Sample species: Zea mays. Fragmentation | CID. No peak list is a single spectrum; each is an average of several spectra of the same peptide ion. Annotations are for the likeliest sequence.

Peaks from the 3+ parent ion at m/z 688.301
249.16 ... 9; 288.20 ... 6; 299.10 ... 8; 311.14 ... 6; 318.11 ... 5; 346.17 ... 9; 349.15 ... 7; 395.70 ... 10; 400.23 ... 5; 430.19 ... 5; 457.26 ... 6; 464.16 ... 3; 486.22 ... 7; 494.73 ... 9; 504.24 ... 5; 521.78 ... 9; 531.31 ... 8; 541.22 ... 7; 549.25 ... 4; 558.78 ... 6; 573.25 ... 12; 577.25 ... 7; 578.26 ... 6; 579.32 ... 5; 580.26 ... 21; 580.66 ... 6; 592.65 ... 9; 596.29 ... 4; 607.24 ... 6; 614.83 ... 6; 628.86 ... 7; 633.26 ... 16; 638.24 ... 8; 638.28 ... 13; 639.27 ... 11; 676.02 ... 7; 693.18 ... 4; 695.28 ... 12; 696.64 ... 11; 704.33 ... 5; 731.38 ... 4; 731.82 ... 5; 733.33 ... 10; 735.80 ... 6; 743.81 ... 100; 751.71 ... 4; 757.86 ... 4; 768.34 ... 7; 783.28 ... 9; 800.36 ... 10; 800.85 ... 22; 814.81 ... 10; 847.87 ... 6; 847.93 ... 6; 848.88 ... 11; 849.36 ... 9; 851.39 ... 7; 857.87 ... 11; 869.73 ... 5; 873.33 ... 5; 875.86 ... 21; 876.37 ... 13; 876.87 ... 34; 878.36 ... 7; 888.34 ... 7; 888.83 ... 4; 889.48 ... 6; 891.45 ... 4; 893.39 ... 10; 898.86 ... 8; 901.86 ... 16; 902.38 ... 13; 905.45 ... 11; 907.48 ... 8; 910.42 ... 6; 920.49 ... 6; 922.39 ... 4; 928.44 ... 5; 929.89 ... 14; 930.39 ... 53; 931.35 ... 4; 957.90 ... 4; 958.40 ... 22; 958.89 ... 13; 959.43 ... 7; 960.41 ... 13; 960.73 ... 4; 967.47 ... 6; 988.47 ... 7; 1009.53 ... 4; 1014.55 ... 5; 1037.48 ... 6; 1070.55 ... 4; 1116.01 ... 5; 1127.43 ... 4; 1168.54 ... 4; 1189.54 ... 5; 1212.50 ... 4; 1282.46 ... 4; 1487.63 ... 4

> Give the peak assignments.
- 288.20: y2
- 349.15: b4
- 486.22: y7-NH3++
- 494.73: y7++
- 577.25: b6
- 580.26: y9++
- 639.27: y17+++
- 695.28: y11++
- 704.33: y5
- 743.81: y12++
- 800.36: y13++
- 848.88: y14-H2O++
- 849.36: y14-NH3++
- 851.39: y6
- 857.87: y14++
- 888.34: b16++
- 888.83: b16++ M+1
- 929.89: y16++
- 958.40: y17++
- 958.89: y17++ M+1
- 988.47: y7
- 1212.50: b12

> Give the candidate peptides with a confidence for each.
FGGSDLPDDGNHFWDDIR
Match confidence: almost certain